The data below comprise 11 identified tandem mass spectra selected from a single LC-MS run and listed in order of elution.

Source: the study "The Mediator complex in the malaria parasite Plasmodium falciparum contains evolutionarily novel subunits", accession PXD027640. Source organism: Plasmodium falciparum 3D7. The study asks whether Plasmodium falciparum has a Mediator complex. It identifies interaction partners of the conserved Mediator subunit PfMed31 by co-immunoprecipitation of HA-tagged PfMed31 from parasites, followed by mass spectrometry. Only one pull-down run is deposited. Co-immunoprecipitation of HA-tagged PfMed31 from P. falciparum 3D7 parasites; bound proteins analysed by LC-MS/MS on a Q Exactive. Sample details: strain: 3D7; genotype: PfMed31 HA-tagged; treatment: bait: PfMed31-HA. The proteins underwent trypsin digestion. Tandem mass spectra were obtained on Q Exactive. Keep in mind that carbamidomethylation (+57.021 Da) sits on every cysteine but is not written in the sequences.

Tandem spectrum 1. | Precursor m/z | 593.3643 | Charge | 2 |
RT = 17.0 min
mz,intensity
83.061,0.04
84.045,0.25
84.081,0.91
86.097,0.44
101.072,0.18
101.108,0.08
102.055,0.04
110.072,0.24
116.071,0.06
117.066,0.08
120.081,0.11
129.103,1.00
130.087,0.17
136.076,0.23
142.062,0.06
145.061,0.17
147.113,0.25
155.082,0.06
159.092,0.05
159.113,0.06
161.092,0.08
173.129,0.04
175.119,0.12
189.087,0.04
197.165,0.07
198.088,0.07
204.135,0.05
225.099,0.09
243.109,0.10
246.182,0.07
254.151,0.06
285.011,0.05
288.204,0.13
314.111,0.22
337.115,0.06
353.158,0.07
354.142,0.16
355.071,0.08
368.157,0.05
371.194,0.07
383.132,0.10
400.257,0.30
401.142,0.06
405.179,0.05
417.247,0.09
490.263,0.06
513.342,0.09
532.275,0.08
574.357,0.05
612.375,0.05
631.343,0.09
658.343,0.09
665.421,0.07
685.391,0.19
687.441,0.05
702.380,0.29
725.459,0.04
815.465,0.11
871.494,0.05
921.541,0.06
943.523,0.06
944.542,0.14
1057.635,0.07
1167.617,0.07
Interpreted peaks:
147.113,y1 +K
246.182,y2 +V
574.357,y5 +IQS
687.441,y6 +I
944.542,y8 +EQ
1057.635,y9 +L
612.375,b5
725.459,b6 +I
129.103,y1-H2O
130.087,y1-NH3
101.108,a1
84.045,immonium E-H2O
84.081,immonium K-NH3
86.097,immonium L/I
101.072,immonium Q
102.055,immonium E
ID: KLEQIIQSVK
How sure: secure

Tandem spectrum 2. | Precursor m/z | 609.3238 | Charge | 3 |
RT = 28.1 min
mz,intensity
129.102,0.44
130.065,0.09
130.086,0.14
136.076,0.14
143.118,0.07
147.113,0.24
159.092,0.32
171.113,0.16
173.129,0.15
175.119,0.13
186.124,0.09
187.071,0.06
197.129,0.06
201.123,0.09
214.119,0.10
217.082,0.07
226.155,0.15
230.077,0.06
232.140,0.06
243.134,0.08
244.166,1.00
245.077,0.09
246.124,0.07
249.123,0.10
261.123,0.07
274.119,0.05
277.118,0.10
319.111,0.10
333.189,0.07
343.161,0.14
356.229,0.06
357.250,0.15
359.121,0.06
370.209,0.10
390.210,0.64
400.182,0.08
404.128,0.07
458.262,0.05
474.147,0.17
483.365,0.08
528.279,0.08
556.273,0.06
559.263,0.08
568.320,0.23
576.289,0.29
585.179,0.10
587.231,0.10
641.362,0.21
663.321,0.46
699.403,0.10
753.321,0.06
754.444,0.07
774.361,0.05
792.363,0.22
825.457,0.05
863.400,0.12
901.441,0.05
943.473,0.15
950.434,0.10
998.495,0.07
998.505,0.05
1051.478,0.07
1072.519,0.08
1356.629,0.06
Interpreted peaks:
147.113,y1 +K
244.166,y2 +P
357.250,y3 +I
699.403,y6 +NDI
943.473,y8 +DE
1072.519,y9 +E
356.229,b3 +IKN
641.362,b6 +VGE
754.444,b7 +L
1356.629,b12
129.102,y1-H2O
130.086,y1-NH3
226.155,y2-H2O
343.161,int. NDI
359.121,int. DEN
400.182,int. NVGE
474.147,int. DEND
ID: IKNVGELEDENDIIPK
How sure: secure

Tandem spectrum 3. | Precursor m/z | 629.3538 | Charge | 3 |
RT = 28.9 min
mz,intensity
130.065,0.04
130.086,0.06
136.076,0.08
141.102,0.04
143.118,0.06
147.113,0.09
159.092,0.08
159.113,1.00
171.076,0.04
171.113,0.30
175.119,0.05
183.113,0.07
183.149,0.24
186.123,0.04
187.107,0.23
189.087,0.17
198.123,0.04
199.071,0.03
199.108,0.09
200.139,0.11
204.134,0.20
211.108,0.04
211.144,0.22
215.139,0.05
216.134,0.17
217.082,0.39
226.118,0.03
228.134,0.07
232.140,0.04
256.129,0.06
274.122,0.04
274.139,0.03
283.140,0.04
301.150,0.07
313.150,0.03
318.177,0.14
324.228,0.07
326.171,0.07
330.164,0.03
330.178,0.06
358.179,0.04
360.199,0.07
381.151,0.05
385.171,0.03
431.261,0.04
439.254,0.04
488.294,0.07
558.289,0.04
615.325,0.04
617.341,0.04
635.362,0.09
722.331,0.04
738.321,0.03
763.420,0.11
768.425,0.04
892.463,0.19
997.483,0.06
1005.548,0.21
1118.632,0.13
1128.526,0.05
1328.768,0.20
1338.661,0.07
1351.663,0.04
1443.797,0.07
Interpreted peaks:
175.119,y1 +R
232.140,y2 +G
360.199,y3 +Q
488.294,y4 +K
635.362,y5 +F
763.420,y6 +Q
892.463,y7 +E
1005.548,y8 +L
1118.632,y9 +L
1328.768,y11 +PL
1443.797,y12 +D
216.134,b2 +SK
330.178,b3 +N
558.289,b5 +ID
768.425,b7 +PL
198.123,b2-H2O
199.108,b2-NH3
313.150,b3-NH3
617.341,b11-H2O++
324.228,int. PLL
326.171,int. IDP
439.254,int. IDPL
ID: SKNIDPLLLEQFKQGR
How sure: secure

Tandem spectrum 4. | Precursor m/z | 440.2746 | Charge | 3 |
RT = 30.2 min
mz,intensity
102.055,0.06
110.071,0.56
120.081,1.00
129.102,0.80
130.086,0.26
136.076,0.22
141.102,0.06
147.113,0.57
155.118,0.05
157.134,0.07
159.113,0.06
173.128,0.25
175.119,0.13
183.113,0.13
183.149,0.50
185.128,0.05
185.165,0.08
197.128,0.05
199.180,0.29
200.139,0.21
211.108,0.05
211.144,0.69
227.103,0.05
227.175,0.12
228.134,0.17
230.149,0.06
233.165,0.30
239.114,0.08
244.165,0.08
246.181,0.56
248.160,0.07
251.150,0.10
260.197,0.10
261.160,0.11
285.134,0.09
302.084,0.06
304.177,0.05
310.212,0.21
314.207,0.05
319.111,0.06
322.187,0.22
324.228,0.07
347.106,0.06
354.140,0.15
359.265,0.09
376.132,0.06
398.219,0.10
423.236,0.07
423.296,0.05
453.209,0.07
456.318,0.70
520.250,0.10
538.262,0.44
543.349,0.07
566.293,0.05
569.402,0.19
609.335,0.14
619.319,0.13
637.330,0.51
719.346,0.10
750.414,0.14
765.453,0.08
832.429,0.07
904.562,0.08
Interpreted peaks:
147.113,y1 +K
246.181,y2 +V
359.265,y3 +I
456.318,y4 +P
569.402,y5 +L
185.128,b2 +AL
322.187,b3 +H
423.236,b4 +T
538.262,b5 +D
637.330,b6 +V
750.414,b7 +I
129.102,y1-H2O
130.086,y1-NH3
304.177,b3-H2O
520.250,b5-H2O
619.319,b6-H2O
157.134,a2
609.335,a6
310.212,int. PIV
324.228,int. ILP
354.140,int. HTD
423.296,int. VILP
453.209,int. HTDV
110.071,immonium H
ID: ALHTDVILPIVK
How sure: secure

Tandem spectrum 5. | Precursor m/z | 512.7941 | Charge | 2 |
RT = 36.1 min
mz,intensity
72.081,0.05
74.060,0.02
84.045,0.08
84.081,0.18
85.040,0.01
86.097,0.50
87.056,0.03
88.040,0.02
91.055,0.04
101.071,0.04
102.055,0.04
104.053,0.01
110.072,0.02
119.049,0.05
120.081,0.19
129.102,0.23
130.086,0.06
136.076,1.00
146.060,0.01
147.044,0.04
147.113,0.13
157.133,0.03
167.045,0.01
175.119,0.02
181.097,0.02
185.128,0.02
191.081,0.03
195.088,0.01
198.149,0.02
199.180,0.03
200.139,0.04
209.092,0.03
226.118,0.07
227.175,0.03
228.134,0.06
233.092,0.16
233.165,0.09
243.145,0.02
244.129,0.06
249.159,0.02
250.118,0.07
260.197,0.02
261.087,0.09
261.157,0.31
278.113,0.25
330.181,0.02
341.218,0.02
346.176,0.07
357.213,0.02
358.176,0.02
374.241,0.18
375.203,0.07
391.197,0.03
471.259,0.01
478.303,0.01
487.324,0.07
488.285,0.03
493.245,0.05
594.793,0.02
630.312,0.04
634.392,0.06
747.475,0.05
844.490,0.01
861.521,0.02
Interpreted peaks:
147.113,y1 +K
261.157,y2 +N
374.241,y3 +I
487.324,y4 +I
634.392,y5 +F
747.475,y6 +L
861.521,y7 +N
278.113,b2 +YN
391.197,b3 +L
129.102,y1-H2O
130.086,y1-NH3
243.145,y2-H2O
244.129,y2-NH3
357.213,y3-NH3
844.490,y7-NH3
261.087,b2-NH3
250.118,a2
199.180,int. II-CO
200.139,int. NL-CO
227.175,int. II
228.134,int. NL
341.218,int. IIN
375.203,int. NLF
488.285,int. NLFI
84.081,immonium K-NH3
86.097,immonium L/I
87.056,immonium N
120.081,immonium F
136.076,immonium Y
ID: YNLFIINK
How sure: secure

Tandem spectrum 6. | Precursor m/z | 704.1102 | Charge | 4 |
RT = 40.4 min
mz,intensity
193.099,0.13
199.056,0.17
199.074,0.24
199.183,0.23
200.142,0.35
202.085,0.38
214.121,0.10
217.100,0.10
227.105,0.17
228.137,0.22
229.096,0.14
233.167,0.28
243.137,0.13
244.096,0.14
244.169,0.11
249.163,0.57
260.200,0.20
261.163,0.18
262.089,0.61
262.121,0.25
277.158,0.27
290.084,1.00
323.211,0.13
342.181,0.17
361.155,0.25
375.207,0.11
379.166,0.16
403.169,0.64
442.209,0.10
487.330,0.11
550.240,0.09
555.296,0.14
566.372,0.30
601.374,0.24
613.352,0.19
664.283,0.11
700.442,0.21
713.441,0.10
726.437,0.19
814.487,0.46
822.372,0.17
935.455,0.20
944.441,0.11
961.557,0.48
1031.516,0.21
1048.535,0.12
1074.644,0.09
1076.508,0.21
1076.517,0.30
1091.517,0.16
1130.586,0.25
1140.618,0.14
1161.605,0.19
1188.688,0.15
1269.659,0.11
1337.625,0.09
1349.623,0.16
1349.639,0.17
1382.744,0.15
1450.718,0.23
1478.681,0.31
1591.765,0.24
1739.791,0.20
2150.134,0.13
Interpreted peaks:
260.200,y2 +IK
487.330,y4 +NI
244.169,y4++
601.374,y5 +N
700.442,y6 +V
814.487,y7 +N
961.557,y8 +F
1074.644,y9 +I
1188.688,y10 +N
290.084,b2 +CE
403.169,b3 +L
550.240,b4 +F
664.283,b5 +N
1739.791,b15
262.089,a2
342.181,int. NNI
375.207,int. LFN
442.209,int. NVNN
ID: CELFNPCGGRPHSINIFNVNNIIK
How sure: probable

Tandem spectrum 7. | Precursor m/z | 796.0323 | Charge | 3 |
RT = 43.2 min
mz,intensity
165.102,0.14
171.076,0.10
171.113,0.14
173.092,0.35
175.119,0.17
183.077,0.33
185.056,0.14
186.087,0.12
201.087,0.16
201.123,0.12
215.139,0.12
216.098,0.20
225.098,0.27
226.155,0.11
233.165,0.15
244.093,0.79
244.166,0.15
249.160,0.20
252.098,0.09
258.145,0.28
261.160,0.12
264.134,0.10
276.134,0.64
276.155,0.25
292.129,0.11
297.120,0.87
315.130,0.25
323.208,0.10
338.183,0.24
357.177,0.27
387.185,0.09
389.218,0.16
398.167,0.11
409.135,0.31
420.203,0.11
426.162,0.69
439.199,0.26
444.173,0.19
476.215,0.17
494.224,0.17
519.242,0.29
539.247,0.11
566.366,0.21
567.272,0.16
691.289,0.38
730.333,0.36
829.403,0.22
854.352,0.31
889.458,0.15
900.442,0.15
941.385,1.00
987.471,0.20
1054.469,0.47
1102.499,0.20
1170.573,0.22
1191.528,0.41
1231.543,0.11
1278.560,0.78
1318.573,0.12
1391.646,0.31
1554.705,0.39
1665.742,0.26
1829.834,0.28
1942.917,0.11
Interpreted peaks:
276.155,y2 +EK
519.242,y4 +NE
691.289,y6 +GD
854.352,y7 +Y
941.385,y8 +S
1054.469,y9 +I
1191.528,y10 +H
1278.560,y11 +S
1391.646,y12 +I
1554.705,y13 +Y
1829.834,y15 +FQ
1942.917,y16 +L
201.087,b2 +EA
315.130,b3 +N
444.173,b4 +E
258.145,y2-H2O
387.185,y3-H2O
1665.742,y14-NH3
183.077,b2-H2O
297.120,b3-H2O
426.162,b4-H2O
539.247,b5-H2O
173.092,a2
186.087,int. AN
201.123,int. IS
216.098,int. NE-CO
225.098,int. SH
233.165,int. LF-CO
244.093,int. NE
261.160,int. LF
264.134,int. QY-CO
276.134,int. FQ
292.129,int. QY
338.183,int. ISH
357.177,int. NEL
389.218,int. LFQ
439.199,int. FQY
ID: EANELFQYISHISYGDNEEK
How sure: secure

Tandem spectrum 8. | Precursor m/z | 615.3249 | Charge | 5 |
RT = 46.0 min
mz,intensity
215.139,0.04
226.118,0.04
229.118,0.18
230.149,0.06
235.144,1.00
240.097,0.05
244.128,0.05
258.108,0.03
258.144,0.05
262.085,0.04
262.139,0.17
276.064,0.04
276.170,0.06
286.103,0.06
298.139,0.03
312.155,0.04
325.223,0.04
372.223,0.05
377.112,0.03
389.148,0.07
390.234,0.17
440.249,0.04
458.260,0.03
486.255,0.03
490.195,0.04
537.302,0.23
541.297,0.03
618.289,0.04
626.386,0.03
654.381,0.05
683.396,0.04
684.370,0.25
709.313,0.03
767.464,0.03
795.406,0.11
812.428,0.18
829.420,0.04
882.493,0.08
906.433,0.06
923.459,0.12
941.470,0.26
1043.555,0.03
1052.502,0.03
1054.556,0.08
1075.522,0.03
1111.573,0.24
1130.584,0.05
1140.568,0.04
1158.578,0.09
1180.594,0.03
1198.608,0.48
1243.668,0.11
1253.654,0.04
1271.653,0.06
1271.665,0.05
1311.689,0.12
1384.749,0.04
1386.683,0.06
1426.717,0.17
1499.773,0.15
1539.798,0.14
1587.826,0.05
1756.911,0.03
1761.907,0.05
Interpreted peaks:
262.139,y2 +DK
390.234,y3 +K
537.302,y4 +F
684.370,y5 +F
812.428,y6 +Q
941.470,y7 +E
1054.556,y8 +L
1111.573,y9 +G
1198.608,y10 +S
1311.689,y11 +I
1426.717,y12 +D
1539.798,y13 +L
1761.907,b15
244.128,y2-H2O
372.223,y3-H2O
795.406,y6-NH3
923.459,y7-H2O
1180.594,y10-H2O
235.144,a2
215.139,int. TI
229.118,int. LD
230.149,int. TK
240.097,int. EQ-H2O
258.108,int. EQ
258.144,int. ISG
262.085,int. CT
276.064,int. DC
276.170,int. FK
325.223,int. KPV
377.112,int. DCT
389.148,int. LDC
440.249,int. PVKD
458.260,int. KDTI
490.195,int. LDCT
541.297,int. PVKDT
654.381,int. PVKDTI
ID: YVLDCTKPVKDTILDISGLEQFFKDK
How sure: probable

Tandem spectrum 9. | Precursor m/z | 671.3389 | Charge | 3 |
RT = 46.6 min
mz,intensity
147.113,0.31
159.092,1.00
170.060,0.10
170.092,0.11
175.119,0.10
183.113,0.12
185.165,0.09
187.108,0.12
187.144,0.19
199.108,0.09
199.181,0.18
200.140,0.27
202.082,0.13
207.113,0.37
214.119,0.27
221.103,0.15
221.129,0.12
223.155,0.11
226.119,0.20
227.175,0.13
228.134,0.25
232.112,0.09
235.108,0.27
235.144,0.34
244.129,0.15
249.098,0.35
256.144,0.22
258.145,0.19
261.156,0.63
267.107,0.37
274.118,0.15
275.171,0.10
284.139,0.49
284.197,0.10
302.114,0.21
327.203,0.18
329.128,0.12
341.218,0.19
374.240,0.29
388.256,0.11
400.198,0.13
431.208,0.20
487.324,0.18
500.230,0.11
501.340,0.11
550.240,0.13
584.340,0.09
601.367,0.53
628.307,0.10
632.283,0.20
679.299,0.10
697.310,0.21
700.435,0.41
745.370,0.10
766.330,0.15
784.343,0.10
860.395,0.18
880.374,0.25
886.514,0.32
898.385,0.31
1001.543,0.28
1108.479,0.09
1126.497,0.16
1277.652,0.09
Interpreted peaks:
147.113,y1 +K
261.156,y2 +N
374.240,y3 +L
487.324,y4 +L
601.367,y5 +N
700.435,y6 +V
886.514,y7 +W
1001.543,y8 +D
267.107,b2 +EH
550.240,b4 +PW
697.310,b5 +F
784.343,b6 +S
898.385,b7 +N
1126.497,b9 +ID
244.129,y2-NH3
584.340,y5-NH3
249.098,b2-H2O
679.299,b5-H2O
766.330,b6-H2O
880.374,b7-H2O
1108.479,b9-H2O
199.181,int. LL-CO
200.140,int. NI-CO
202.082,int. SN
207.113,int. FS-CO
214.119,int. VN
227.175,int. LL
228.134,int. NI
235.108,int. FS
256.144,int. PW-CO
274.118,int. DW-CO
284.139,int. PW
302.114,int. DW
327.203,int. VNL
341.218,int. NLL
400.198,int. WVN
431.208,int. PWF
632.283,int. PWFSN
745.370,int. PWFSNI
159.092,immonium W
ID: EHPWFSNIDWVNLLNK
How sure: secure

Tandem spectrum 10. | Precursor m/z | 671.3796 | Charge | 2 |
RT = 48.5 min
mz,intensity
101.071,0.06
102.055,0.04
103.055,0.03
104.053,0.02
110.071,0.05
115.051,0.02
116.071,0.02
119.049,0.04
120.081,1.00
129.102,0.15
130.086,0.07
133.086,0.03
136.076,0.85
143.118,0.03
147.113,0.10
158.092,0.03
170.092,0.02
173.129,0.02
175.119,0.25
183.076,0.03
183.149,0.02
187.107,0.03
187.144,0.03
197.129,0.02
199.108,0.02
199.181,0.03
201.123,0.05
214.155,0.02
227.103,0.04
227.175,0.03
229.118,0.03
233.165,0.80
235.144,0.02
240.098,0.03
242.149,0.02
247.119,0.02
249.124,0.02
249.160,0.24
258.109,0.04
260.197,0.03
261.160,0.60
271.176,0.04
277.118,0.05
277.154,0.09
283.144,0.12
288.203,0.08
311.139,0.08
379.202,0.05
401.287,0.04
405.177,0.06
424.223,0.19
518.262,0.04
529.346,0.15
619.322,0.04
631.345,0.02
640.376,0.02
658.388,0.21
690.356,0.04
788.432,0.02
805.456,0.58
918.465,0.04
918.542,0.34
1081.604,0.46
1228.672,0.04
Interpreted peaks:
175.119,y1 +R
288.203,y2 +L
401.287,y3 +I
529.346,y4 +Q
658.388,y5 +E
805.456,y6 +F
918.542,y7 +L
1081.604,y8 +Y
1228.672,y9 +F
261.160,b2 +LF
424.223,b3 +Y
158.092,y1-NH3
271.176,y2-NH3
640.376,y5-H2O
788.432,y6-NH3
233.165,a2
199.181,int. IL-CO
214.155,int. QI-CO
227.175,int. IL
240.098,int. EQ-H2O
242.149,int. QI
249.124,int. FE-CO
249.160,int. YL-CO
258.109,int. EQ
277.118,int. FE
277.154,int. YL
283.144,int. FY-CO
311.139,int. FY
405.177,int. FEQ
518.262,int. LFEQ
101.071,immonium Q
102.055,immonium E
120.081,immonium F
136.076,immonium Y
ID: LFYLFEQILR
How sure: secure

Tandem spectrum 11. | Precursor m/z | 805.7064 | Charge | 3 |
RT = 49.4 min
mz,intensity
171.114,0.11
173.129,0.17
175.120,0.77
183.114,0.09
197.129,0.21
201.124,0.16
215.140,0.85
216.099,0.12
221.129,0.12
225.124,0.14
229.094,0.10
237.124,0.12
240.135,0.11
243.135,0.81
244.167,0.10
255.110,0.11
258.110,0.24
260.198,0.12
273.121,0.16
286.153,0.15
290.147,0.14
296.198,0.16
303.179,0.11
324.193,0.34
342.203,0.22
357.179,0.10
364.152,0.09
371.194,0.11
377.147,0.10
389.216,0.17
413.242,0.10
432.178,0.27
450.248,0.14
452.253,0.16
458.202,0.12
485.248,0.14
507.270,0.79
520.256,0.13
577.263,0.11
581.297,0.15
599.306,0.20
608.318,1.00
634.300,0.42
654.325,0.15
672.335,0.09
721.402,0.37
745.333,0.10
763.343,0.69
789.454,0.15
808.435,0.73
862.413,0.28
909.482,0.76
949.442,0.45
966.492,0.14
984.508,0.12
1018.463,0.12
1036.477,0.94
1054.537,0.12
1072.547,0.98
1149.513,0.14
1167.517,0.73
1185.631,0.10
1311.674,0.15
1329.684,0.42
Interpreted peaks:
175.120,y1 +R
290.147,y2 +D
389.216,y3 +V
520.256,y4 +M
634.300,y5 +N
763.343,y6 +E
862.413,y7 +V
949.442,y8 +S
1036.477,y9 +S
1167.517,y10 +M
458.202,b5
672.335,b7 +TI
1149.513,b11
273.121,y2-NH3
745.333,y6-H2O
654.325,b7-H2O
364.152,int. TFD
377.147,int. FDN
ID: GANNTTITFDNVMSSVENMVDR
How sure: probable
Probably co-isolated: ELVAGEIGNTVGSIYTSLTGFQR, 3+, precursor 804.75. Ions: b2 243.135, y2 303.179, b3 342.203, b4 413.242, y3 450.248, y4 507.270, b6 599.306, y5 608.318, y6 721.402, y7 808.435, y8 909.482, b10 984.508, y9 1072.547, y10 1185.631, y12 1329.684